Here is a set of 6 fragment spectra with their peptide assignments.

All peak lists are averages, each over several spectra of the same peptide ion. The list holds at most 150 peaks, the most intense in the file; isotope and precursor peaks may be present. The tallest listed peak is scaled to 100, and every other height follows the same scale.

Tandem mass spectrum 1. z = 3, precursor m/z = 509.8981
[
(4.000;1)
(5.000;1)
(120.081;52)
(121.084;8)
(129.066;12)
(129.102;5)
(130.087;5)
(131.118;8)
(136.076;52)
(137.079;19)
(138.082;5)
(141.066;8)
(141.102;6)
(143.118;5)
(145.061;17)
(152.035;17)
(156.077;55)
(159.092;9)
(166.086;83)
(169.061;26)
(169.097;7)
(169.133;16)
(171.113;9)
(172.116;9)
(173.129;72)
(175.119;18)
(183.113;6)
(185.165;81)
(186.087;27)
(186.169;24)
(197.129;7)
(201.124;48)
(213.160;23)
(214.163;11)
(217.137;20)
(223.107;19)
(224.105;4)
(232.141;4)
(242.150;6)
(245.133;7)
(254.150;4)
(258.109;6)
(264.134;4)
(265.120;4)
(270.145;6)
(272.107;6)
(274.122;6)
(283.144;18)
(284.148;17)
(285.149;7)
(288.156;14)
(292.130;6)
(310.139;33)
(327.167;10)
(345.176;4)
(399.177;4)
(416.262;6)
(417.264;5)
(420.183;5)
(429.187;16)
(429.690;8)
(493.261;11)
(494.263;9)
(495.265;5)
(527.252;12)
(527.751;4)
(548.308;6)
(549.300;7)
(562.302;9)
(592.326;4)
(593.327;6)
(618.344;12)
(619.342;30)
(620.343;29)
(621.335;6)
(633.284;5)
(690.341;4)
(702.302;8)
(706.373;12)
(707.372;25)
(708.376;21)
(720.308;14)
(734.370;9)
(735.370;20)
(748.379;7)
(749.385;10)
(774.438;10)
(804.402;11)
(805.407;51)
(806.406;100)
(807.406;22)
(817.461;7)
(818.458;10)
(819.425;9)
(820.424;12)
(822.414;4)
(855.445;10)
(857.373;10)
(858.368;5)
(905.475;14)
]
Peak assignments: 156.077 [y1]; 399.177 [y3]; 633.284 [y5]; 720.308 [y6]; 857.373 [y7]; 429.187 [y7++]; 527.252 [y9++]; 186.087 [b2]; 702.302 [y6-H2O]; 420.183 [y7-H2O++]; 169.061 [b2-NH3]; 120.081 [immonium F]; 159.092 [immonium W]; 121.084 [immonium F 13C]; 429.690 [y7++ 13C]; 527.751 [y9++ 13C]; 858.368 [y7 13C]
Match: GQMSAPVHSSFGWH 99%

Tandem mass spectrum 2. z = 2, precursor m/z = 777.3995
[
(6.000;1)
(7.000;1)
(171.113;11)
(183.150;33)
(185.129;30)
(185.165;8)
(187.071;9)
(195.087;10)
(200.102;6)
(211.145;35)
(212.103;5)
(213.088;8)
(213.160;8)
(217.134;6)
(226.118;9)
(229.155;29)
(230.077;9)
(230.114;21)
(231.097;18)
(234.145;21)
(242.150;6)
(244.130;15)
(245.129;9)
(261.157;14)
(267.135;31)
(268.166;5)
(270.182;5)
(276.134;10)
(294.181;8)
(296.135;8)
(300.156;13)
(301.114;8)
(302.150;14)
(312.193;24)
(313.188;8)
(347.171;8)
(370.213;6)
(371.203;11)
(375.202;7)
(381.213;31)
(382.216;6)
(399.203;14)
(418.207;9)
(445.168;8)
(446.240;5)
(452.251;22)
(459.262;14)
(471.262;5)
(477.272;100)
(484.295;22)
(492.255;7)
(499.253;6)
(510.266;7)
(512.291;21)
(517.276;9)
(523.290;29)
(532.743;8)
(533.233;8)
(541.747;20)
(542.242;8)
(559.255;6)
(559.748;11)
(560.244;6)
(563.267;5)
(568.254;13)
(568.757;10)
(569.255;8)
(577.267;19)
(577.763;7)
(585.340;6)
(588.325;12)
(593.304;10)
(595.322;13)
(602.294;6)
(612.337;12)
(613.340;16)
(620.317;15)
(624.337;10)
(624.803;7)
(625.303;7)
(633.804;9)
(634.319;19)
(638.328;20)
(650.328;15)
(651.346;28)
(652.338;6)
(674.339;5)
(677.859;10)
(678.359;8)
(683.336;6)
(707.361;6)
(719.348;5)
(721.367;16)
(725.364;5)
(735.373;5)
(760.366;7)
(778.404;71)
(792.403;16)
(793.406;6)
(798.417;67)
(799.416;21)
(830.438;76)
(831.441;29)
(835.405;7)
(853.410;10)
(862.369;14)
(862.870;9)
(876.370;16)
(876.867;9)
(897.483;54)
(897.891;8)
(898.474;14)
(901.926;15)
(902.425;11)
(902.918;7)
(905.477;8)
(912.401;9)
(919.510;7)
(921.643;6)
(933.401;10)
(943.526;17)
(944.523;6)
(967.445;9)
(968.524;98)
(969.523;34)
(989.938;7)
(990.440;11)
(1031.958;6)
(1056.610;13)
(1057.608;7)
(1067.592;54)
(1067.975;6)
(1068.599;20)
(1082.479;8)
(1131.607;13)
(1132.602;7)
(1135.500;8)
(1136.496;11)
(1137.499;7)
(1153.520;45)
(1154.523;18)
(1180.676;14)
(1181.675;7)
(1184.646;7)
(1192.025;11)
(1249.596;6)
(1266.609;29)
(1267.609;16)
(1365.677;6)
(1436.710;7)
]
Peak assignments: 195.087 [b2]; 296.135 [b3]; 510.266 [b5]; 638.328 [b6]; 725.364 [b7]; 853.410 [b8]; 967.445 [b9]; 1082.479 [b10]; 541.747 [b10++]; 1153.520 [b11]; 577.267 [b11++]; 1266.609 [b12]; 633.804 [b12++]; 1365.677 [b13]; 683.336 [b13++]; 1436.710 [b14]; 171.113 [y2-H2O]; 270.182 [y3-H2O]; 898.474 [y9-H2O]; 492.255 [b5-H2O]; 620.317 [b6-H2O]; 835.405 [b8-H2O]; 418.207 [b8-H2O++]; 532.743 [b10-H2O++]; 533.233 [b10-NH3++]; 1135.500 [b11-H2O]; 1136.496 [b11-NH3]; 568.254 [b11-H2O++]; 1249.596 [b12-NH3]; 624.803 [b12-H2O++]; 625.303 [b12-NH3++]; 674.339 [b13-H2O++]; 542.242 [b10++ 13C]; 568.757 [b11-H2O++ 13C]; 569.255 [b11-H2O++ 13C2]; 577.763 [b11++ 13C]; 1137.499 [b11-NH3 13C]; 1154.523 [b11 13C]; 1267.609 [b12 13C]
Match: GHTLTQSQNDALVAV 99%

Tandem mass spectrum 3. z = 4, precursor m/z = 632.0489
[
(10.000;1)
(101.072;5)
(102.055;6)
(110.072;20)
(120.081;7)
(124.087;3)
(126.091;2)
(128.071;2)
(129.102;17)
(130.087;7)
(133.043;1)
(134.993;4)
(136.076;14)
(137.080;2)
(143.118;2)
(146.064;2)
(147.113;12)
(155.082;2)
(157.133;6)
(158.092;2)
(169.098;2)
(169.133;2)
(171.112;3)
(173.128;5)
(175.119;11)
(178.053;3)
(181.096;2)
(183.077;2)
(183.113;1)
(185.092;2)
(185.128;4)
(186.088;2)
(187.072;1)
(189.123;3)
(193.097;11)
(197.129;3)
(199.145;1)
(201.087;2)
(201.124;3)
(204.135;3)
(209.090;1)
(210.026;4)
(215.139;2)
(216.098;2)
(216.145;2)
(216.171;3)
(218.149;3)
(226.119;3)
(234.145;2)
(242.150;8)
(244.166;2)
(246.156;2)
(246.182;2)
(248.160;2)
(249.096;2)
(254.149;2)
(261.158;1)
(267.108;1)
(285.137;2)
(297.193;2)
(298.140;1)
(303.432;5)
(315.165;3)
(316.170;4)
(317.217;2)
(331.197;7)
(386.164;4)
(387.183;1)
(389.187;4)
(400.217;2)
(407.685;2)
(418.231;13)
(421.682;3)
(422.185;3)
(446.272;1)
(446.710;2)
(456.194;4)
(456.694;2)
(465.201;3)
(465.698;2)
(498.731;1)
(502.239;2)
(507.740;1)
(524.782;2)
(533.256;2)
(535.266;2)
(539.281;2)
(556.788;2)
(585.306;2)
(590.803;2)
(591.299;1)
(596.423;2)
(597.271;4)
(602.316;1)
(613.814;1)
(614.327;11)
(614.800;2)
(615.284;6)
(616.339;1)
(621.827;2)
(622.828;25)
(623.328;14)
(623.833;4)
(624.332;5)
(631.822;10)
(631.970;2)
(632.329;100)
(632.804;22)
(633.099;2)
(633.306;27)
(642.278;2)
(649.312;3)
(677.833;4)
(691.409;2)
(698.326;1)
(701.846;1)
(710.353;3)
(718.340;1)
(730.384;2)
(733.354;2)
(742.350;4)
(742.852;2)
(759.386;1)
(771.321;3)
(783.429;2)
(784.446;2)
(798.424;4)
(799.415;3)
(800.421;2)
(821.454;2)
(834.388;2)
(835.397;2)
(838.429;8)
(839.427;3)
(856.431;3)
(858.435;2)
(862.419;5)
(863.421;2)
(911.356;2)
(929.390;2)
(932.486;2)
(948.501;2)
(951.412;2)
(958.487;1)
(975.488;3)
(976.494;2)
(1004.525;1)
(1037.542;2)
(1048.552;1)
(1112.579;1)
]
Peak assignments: 175.119 [y1]; 535.266 [y4]; 649.312 [y5]; 862.419 [y7]; 556.788 [y9++]; 677.833 [y12++]; 742.350 [y13++]; 642.278 [b5]; 771.321 [b6]; 386.164 [b6++]; 421.682 [b7++]; 929.390 [b8]; 465.201 [b8++]; 158.092 [y1-NH3]; 585.306 [y5-CH4SO]; 798.424 [y7-CH4SO]; 958.487 [y8-NH3]; 1048.552 [y9-CH4SO]; 524.782 [y9-CH4SO++]; 710.353 [y13-CH4SO++]; 733.354 [y13-H2O++]; 456.194 [b8-H2O++]; 193.097 [a2]; 387.183 [int(SIEG)]; 101.072 [immonium Q]; 102.055 [immonium E]; 110.072 [immonium H]; 120.081 [immonium F]; 136.076 [immonium Y]; 137.080 [immonium Y 13C]; 422.185 [b7++ 13C]; 456.694 [b8-H2O++ 13C]; 465.698 [b8++ 13C]; 742.852 [y13++ 13C]; 799.415 [y7-CH4SO 13C]; 800.421 [y7-CH4SO 13C2]; 863.421 [y7 13C]
Match: GYFHHEASIEGGQHLNVNVM[Oxidation]NR 99%

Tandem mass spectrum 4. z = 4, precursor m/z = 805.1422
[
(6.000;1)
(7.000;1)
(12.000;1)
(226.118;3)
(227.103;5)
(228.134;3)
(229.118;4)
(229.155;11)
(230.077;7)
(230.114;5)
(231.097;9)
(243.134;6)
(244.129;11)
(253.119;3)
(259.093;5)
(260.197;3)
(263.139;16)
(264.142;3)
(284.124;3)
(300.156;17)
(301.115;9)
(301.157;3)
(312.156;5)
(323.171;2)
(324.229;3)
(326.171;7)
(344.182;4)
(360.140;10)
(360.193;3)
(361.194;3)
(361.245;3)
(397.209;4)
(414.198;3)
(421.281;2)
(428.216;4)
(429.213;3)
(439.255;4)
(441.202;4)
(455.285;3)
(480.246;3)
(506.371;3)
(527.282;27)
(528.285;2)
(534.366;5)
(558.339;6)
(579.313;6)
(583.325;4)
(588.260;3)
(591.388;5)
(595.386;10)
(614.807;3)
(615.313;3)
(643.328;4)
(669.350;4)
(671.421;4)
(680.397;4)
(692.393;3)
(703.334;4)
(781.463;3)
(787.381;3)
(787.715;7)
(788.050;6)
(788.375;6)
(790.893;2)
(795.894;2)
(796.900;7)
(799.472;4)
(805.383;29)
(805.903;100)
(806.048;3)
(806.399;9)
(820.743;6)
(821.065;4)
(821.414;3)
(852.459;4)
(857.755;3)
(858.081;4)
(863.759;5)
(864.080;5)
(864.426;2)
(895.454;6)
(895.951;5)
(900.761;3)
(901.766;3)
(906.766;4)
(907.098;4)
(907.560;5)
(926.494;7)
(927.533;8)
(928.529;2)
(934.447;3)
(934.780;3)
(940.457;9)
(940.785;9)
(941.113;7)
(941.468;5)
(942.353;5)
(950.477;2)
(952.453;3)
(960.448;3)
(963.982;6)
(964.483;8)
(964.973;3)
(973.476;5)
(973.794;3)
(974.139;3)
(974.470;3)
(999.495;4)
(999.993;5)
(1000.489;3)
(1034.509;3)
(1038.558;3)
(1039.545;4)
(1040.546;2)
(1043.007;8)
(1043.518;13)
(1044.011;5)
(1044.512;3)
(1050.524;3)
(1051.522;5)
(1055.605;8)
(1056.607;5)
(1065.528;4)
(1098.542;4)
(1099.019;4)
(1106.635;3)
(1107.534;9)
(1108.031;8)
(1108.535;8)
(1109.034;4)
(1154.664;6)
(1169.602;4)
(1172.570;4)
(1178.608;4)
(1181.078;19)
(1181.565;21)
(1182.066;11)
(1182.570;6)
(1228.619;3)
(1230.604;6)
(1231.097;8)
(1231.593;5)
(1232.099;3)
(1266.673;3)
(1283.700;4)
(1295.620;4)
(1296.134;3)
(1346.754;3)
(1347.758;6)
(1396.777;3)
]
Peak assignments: 260.197 [y2]; 361.245 [y3]; 1228.619 [y10]; 614.807 [y10++]; 895.454 [y15++]; 963.982 [y16++]; 999.495 [y17++]; 1043.007 [y18++]; 1107.534 [y19++]; 1181.078 [y20++]; 787.715 [y20+++]; 1230.604 [y21++]; 820.743 [y21+++]; 906.766 [y23+++]; 940.457 [y24+++]; 973.476 [y25+++]; 790.893 [y27++++]; 300.156 [b3]; 864.426 [b16++]; 863.759 [b23+++]; 1034.509 [y18-NH3++]; 1098.542 [y19-H2O++]; 1099.019 [y19-NH3++]; 1172.570 [y20-NH3++]; 360.140 [int(TEE)]; 301.157 [b3 13C]; 615.313 [y10++ 13C]; 788.050 [y20+++ 13C]; 788.375 [y20+++ 13C2]; 821.065 [y21+++ 13C]; 864.080 [b23+++ 13C]; 895.951 [y15++ 13C]; 907.098 [y23+++ 13C]; 940.785 [y24+++ 13C]; 941.113 [y24+++ 13C2]; 964.483 [y16++ 13C]; 964.973 [y16++ 13C2]; 999.993 [y17++ 13C]; 1000.489 [y17++ 13C2]; 1043.518 [y18++ 13C]; 1044.011 [y18++ 13C2]; 1044.512 [y18++ 13C3]; 1108.031 [y19++ 13C]; 1108.535 [y19++ 13C2]; 1109.034 [y19++ 13C3]; 1181.565 [y20++ 13C]; 1182.066 [y20++ 13C2]; 1182.570 [y20++ 13C3]; 1231.097 [y21++ 13C]; 1231.593 [y21++ 13C2]; 1232.099 [y21++ 13C3]
Match: GLEVTEEVFESAHSIVFDEAENRMHTIK 99%

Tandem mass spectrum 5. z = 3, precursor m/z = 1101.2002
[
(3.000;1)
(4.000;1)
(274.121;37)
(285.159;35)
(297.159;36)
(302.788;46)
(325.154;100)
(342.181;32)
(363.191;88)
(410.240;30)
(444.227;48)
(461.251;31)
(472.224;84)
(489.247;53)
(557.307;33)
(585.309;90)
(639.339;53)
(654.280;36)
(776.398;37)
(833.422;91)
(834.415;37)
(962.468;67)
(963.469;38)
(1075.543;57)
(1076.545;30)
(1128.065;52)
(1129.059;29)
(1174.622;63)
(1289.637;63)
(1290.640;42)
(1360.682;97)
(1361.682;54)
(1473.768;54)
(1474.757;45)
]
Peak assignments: 363.191 [y3]; 639.339 [y5]; 776.398 [y6]; 833.422 [y7]; 962.468 [y8]; 1075.543 [y9]; 1174.622 [y10]; 1289.637 [y11]; 1360.682 [y12]; 1473.768 [y13]; 285.159 [b3]; 342.181 [b4]; 489.247 [b5]; 325.154 [b4-NH3]; 472.224 [b5-NH3]; 585.309 [b6-NH3]; 461.251 [a5]; 834.415 [y7 13C]; 963.469 [y8 13C]; 1076.545 [y9 13C]; 1290.640 [y11 13C]; 1361.682 [y12 13C]; 1474.757 [y13 13C]
Match: GNLGFLTDLDPDN[Deamidated]AQQQLADVLEGHYISEK 90%

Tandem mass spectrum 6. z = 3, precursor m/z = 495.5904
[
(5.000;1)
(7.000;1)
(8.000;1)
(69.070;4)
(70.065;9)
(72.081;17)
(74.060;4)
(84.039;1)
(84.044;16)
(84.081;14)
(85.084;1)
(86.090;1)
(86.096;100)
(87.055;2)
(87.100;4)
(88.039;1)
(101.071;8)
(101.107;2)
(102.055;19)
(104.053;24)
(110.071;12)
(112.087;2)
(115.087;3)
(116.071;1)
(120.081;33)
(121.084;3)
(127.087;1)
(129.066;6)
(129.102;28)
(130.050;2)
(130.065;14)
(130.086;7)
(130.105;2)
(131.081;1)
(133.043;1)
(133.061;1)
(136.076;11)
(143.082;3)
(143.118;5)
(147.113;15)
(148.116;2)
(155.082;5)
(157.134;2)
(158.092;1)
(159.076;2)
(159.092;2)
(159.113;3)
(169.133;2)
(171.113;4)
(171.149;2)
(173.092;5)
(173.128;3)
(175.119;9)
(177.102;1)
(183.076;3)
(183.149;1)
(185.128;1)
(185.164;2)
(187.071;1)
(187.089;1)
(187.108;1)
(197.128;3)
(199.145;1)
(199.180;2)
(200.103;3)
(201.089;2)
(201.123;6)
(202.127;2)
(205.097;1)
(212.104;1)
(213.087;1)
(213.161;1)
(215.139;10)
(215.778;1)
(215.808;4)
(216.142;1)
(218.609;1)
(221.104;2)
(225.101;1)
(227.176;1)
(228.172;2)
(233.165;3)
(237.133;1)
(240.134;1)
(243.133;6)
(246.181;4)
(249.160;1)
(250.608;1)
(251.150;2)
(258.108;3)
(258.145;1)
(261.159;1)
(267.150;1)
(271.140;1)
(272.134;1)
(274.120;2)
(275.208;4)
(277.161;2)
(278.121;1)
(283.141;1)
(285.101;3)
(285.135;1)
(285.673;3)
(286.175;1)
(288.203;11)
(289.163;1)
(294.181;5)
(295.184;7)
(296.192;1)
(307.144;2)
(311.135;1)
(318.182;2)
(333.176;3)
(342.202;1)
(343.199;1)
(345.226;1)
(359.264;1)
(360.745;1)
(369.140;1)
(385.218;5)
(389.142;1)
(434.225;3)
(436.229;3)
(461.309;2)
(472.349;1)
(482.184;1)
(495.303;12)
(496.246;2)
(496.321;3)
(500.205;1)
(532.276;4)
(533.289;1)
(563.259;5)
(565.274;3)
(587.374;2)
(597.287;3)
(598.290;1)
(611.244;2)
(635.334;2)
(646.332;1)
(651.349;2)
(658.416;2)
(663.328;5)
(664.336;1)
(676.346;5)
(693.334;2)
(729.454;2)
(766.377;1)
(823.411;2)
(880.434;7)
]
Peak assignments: 147.113 [y1]; 74.060 [y1++]; 246.181 [y2]; 359.264 [y3]; 472.349 [y4]; 587.374 [y5]; 658.416 [y6]; 729.454 [y7]; 285.101 [b2]; 129.102 [y1-H2O]; 130.086 [y1-NH3]; 228.172 [y2-H2O]; 221.104 [b2-CH4SO]; 278.121 [b3-CH4SO]; 258.108 [int(AAD)]; 342.202 [int(DLI)]; 72.081 [immonium V]; 84.044 [immonium E-H2O]; 84.081 [immonium K-NH3]; 86.096 [immonium L/I]; 88.039 [immonium D]; 101.107 [immonium K]; 102.055 [immonium E]; 104.053 [immonium M]; 110.071 [immonium H]; 159.092 [immonium W]; 85.084 [immonium K-NH3 13C]; 87.100 [immonium L/I 13C]; 148.116 [y1 13C]
Match: HM[Oxidation]GWVEAADLIVK 99%

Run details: Biological source: Escherichia coli. For these spectra the fragmentation method was HCD.